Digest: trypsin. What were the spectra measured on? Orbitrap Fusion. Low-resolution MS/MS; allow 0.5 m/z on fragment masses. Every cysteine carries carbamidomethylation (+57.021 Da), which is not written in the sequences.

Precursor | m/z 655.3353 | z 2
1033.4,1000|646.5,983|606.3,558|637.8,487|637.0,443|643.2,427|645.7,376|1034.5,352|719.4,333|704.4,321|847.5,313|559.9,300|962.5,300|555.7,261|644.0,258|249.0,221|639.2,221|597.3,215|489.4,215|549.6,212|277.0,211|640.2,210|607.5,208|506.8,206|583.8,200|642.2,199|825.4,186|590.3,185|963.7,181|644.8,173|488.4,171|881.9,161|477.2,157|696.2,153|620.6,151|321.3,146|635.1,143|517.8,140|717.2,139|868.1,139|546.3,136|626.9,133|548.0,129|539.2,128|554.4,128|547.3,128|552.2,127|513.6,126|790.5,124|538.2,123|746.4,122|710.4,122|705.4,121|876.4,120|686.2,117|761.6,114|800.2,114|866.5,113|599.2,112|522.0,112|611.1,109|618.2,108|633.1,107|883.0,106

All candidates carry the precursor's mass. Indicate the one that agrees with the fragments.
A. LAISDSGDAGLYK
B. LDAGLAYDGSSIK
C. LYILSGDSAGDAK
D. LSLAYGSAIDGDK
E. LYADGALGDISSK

The answer is LYADGALGDISSK, option E. Matching b and y ions: 3 for A, 6 for B, 5 for C, 7 for D and 13 for E.

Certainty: 0.99
Peak labels:
mz,ion
321.3,y3
606.3,y6
719.4,y7
790.5,y8
847.5,y9
962.5,y10
1033.4,y11
277.0,b2
704.4,b7
876.4,b9
646.5,precursor-H2O++
607.5,y6 13C
705.4,b7 13C
963.7,y10 13C
1034.5,y11 13C